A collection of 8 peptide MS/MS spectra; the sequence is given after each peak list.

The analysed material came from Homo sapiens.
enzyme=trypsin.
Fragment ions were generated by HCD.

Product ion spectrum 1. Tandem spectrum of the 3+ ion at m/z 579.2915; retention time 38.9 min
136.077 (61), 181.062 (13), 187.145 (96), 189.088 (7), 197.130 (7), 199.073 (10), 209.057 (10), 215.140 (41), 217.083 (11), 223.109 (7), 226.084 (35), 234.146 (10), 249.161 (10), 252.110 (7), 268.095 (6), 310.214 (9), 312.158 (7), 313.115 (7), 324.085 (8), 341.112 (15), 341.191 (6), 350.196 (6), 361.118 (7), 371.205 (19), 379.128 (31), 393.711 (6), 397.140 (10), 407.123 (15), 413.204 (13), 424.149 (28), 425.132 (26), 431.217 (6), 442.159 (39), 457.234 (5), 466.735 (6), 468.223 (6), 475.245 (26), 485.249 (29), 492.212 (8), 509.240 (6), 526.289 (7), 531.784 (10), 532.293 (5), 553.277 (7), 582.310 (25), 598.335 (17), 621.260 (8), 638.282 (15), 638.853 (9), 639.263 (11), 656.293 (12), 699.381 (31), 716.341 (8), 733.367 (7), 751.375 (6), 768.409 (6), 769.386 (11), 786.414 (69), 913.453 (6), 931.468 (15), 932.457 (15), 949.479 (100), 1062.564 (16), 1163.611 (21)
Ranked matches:
1) ENDTITIYSTINHSK | 0.99
Elemental formula: C74H118N20O28 | Species: Homo sapiens | Stretches of unproven order: E1-T4, S14-K15
Labelled peaks:
mz,ion
136.077,imm(Y)
187.145,TI-CO internal
189.088,ST internal
197.130,TI-H2O internal
199.073,DT-H2O internal
215.140,TI internal
217.083,DT internal
226.084,b2-H2O
234.146,y2
252.110,NH internal
341.112,b3-H2O
341.191,y6-H2O(2+)
350.196,y6(2+)
371.205,y3
393.711,y7(2+)
431.217,DTIT internal
442.159,b4-H2O
468.223,y4-NH3
475.245,y8(2+)
485.249,y4
531.784,y9(2+)
582.310,y10(2+)
598.335,y5
638.853,y11(2+)
656.293,b6-H2O
699.381,y6
768.409,y7-H2O
786.414,y7
931.468,y8-H2O
932.457,y8-NH3
949.479,y8
1062.564,y9
1163.611,y10

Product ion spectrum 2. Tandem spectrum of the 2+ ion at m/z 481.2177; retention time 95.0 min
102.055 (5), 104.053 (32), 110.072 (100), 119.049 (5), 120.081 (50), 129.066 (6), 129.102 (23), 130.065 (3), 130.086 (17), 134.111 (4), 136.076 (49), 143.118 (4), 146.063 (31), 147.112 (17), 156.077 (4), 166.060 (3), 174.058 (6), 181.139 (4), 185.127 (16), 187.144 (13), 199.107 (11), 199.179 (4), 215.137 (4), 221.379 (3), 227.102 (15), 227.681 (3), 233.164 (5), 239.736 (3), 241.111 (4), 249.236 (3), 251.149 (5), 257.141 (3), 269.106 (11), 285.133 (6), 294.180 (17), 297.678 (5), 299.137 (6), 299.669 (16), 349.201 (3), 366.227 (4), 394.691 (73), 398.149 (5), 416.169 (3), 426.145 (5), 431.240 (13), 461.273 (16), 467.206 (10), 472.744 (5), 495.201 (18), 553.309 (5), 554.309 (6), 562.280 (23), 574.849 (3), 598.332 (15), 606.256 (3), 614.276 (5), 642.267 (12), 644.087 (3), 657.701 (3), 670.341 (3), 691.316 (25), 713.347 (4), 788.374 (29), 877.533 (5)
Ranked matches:
1) (+42.01)-MPEMHFK | 0.99
Elemental formula: C43H64N10O11S2 | Species: Homo sapiens | Stretches of unproven order: none
Labelled peaks:
mz,ion
102.055,imm(E)
104.053,imm(M)
110.072,imm(H)
120.081,imm(F)
129.102,y1-H2O
130.086,y1-NH3
146.063,a1
147.112,y1
174.058,b1
199.107,PE-CO internal
227.102,PE internal
241.111,MH-CO internal
257.141,HF-CO internal
269.106,MH internal
285.133,HF internal
294.180,y2
394.691,y6(2+)
398.149,EMH internal
431.240,y3
495.201,PEMH internal
562.280,y4
642.267,PEMHF internal
691.316,y5
788.374,y6

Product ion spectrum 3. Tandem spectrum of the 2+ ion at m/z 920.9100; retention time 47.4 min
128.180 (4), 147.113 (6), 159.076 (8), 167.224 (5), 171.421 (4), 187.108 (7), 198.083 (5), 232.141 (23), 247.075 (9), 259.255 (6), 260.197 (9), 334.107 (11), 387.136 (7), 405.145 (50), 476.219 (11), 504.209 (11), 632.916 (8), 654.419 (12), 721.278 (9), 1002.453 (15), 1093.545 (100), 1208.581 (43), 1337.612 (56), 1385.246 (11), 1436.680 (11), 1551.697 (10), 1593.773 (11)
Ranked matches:
1) ASMDVEN(+0.98)PDYSEEILK | 0.90
Elemental formula: C78H121N17O32S | Species: Homo sapiens | Stretches of unproven order: A1-S2, P8-I14
Labelled peaks:
mz,ion
147.113,y1
159.076,b2
247.075,MD internal
260.197,y2
334.107,SMD internal
387.136,b4-H2O
405.145,b4
476.219,a5
504.209,b5
1093.545,y9
1208.581,y10
1337.612,y11
1436.680,y12
1551.697,y13

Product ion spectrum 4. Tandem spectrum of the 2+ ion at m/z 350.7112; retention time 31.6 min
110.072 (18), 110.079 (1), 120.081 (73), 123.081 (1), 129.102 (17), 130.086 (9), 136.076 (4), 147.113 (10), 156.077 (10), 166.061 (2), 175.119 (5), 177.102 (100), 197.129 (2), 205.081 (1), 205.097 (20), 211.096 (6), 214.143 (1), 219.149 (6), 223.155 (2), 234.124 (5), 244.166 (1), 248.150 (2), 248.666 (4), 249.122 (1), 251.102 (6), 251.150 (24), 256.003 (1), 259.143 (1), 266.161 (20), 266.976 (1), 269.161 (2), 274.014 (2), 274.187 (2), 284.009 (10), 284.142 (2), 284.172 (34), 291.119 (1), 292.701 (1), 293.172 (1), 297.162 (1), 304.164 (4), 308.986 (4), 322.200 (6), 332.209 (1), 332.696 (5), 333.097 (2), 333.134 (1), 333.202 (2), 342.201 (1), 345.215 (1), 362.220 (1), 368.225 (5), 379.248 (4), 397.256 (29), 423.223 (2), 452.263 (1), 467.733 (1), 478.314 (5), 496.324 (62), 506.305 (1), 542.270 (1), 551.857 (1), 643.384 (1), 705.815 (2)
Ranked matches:
1) GFVLHK | 0.98
Elemental formula: C34H53N9O7 | Species: Homo sapiens | Stretches of unproven order: none
Labelled peaks:
mz,ion
110.072,imm(H)
120.081,imm(F)
129.102,y1-H2O
130.086,y1-NH3
147.113,y1
177.102,a2
205.097,b2
223.155,LH-CO internal
248.666,y4(2+)
251.150,LH internal
266.161,y2-H2O
284.172,y2
304.164,b3
322.200,y5(2+)
342.201,prec-NH3(2+)
379.248,y3-H2O
397.256,y3
478.314,y4-H2O
496.324,y4

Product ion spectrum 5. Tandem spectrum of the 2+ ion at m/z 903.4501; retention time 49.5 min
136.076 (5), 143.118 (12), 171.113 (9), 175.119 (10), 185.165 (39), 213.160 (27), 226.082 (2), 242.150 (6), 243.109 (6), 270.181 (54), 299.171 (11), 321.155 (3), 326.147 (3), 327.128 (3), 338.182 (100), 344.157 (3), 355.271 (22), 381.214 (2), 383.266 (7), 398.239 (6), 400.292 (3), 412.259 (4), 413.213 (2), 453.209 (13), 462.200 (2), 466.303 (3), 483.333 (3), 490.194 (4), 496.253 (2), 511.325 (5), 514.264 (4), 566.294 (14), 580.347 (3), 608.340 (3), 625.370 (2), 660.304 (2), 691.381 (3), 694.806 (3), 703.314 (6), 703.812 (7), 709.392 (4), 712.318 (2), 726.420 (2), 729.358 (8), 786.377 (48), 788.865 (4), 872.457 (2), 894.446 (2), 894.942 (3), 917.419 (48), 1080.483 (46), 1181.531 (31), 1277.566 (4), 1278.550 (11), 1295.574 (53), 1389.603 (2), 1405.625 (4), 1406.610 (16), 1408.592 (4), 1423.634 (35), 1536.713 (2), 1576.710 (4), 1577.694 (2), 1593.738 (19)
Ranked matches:
1) LVGLQNTYMGYLDYR | 0.99
Elemental formula: C82H124N20O24S | Species: Homo sapiens | Stretches of unproven order: L1-V2
Labelled peaks:
mz,ion
136.076,imm(Y)
143.118,GL-CO internal
171.113,GL internal
175.119,y1
185.165,a2
213.160,b2
242.150,LQ internal
243.109,QN internal
270.181,b3
299.171,GLQ internal
321.155,y2-NH3
326.147,QNT-H2O internal
338.182,y2
344.157,QNT internal
355.271,a4
383.266,b4
398.239,VGLQ internal
413.213,GLQN internal
453.209,y3
483.333,a5
511.325,b5
566.294,y4
608.340,b6-NH3
625.370,b6
703.314,y11-H2O(2+)
703.812,y11-NH3(2+)
709.392,b7-NH3
712.318,y11(2+)
726.420,b7
729.358,y5
786.377,y6
788.865,y13-NH3(2+)
872.457,b8-NH3
894.446,prec-H2O(2+)
894.942,prec-NH3(2+)
917.419,y7
1080.483,y8
1181.531,y9
1277.566,y10-H2O
1278.550,y10-NH3
1295.574,y10
1405.625,y11-H2O
1406.610,y11-NH3
1423.634,y11
1536.713,y12
1576.710,y13-NH3
1593.738,y13

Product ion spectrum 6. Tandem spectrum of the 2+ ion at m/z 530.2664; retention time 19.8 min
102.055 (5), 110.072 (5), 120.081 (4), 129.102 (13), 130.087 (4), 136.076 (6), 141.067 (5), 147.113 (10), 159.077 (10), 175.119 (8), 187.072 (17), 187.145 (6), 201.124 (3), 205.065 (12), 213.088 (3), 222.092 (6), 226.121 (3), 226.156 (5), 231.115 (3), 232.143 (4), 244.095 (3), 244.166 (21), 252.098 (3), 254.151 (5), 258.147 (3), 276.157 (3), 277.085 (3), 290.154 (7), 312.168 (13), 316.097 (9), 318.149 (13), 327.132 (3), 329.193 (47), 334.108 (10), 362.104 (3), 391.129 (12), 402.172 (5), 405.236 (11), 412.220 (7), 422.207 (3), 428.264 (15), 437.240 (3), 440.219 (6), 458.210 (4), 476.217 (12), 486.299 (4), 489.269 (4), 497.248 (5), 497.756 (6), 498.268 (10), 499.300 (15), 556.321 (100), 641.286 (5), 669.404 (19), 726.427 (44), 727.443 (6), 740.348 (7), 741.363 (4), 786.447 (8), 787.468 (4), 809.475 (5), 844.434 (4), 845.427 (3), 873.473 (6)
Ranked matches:
1) GEM(+15.99)GLGAVPGR | 0.99
Elemental formula: C43H74N14O15S | Species: Homo sapiens | Stretches of unproven order: G1-E2
Labelled peaks:
mz,ion
102.055,imm(E)
159.077,a2
175.119,y1
187.072,b2
205.065,M(+15.99)G internal
232.143,y2
254.151,VPG internal
277.085,EM(+15.99) internal
312.168,y3-NH3
316.097,b3-H2O
318.149,M(+15.99)GL internal
327.132,b4-CH4SO
329.193,y3
334.108,b3
391.129,b4
405.236,y9-CH4SO(2+)
428.264,y4
437.240,y9(2+)
498.268,prec-CH4SO(2+)
499.300,y5
556.321,y6
669.404,y7
726.427,y8

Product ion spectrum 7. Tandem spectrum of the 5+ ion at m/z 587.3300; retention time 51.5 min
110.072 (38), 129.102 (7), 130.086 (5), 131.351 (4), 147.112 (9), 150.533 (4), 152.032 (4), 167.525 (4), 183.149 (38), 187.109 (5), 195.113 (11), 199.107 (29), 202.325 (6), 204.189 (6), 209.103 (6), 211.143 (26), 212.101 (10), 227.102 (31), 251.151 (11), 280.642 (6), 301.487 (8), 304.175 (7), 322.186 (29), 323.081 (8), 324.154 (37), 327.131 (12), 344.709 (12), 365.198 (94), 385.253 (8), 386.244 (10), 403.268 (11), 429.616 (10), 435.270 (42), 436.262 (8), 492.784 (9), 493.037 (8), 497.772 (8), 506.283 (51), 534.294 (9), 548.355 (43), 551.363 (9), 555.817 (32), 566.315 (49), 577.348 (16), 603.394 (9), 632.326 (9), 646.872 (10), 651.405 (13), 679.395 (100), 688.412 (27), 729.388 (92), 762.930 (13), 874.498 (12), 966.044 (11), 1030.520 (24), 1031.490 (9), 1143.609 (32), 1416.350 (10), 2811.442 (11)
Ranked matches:
1) LHALLMPPEPIIINHVISVDPNDQKK isolated at M+1 | 0.90
Elemental formula: C133H219N35O37S | Species: Homo sapiens | Stretches of unproven order: L1-H2, P7-V16, S18-D20, P21-D23, Q24-K25
Labelled peaks:
mz,ion
110.072,imm(H)
129.102,y1-H2O
130.086,y1-NH3
147.112,y1
183.149,PI-CO internal
187.109,SV internal
195.113,PP internal
199.107,PE-CO internal
209.103,HA internal
211.143,PI internal
212.101,PN internal
227.102,PE internal
251.151,b2
304.175,b3-H2O
322.186,b3
324.154,PPE internal
327.131,DPN internal
365.198,y6(2+)
385.253,y3-H2O
386.244,y3-NH3
403.268,y3
435.270,b4
534.294,PPEPI internal
548.355,b5
651.405,a6
679.395,b6
688.412,PIIINH internal
729.388,y6
1030.520,y9
1143.609,y10

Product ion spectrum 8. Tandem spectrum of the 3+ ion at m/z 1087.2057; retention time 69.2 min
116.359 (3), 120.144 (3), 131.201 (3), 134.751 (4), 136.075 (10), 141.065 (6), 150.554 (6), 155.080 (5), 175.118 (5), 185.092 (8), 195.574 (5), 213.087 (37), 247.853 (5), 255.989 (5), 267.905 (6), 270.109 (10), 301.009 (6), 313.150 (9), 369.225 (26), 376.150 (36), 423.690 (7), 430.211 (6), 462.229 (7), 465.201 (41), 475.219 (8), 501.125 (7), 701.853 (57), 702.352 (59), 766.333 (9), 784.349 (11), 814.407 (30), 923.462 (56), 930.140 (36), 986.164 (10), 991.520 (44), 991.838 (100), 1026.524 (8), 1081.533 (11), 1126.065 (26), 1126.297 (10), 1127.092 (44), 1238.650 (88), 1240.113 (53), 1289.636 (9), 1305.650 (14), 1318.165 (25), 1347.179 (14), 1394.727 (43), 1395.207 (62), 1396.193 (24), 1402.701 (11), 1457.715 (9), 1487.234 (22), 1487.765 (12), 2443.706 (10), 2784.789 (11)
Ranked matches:
1) GTEPSPGGTPQPSRPVSPAGPPEGVPEEAQPPR | 0.90
Elemental formula: C140H219N41O49 | Species: Homo sapiens | Stretches of unproven order: G1-S5, P6-T9, P10-Q11, P12-S17, P18-G20, E23-V25, P26-Q30
Labelled peaks:
mz,ion
141.065,b2-H2O
175.118,y1
270.109,b3-H2O
313.150,QPS internal
369.225,y3
462.229,y8(2+)
701.853,y13(2+)
702.352,y13(2+) isotope
766.333,b9-H2O
784.349,b9
814.407,y16(2+)
923.462,y8
1026.524,b22(2+)
1081.533,prec-NH3(3+)
1126.065,y22(2+)
1238.650,y24(2+)
1305.650,y12
1394.727,y28(2+)
1402.701,y13